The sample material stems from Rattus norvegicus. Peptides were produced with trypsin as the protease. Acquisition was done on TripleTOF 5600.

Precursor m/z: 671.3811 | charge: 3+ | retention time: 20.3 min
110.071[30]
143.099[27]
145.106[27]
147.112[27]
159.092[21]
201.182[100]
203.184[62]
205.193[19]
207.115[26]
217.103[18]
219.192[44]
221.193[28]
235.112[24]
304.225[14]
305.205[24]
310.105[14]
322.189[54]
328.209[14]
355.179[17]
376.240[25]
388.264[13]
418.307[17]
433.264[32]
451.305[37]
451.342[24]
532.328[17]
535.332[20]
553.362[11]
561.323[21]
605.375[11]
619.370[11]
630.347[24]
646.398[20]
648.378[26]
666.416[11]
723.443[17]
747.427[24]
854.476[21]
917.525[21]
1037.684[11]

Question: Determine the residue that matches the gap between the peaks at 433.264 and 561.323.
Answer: The match is glutamine (Q): gap 128.059, residue mass 128.059.

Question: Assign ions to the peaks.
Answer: 433.26 [b2] | 561.32 [b3] | 630.35 [b4-H2O] | 666.42 [y3] | 723.44 [y4] | 747.43 [b5] | 854.48 [y5] | 917.53 [b7]

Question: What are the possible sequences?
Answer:
- [iTRAQ8plex]-AGQSVIGLQMGTNK[iTRAQ8plex] [very high, 99%]

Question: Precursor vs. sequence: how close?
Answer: The mass error is -6.5 ppm, as the calculated m/z is 671.3855.

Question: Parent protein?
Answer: Calponin-3 (Cnn3, P37397), residues 159 to 172 (shared; other genes: 1).

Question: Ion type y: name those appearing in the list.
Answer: y3, y4 and y5.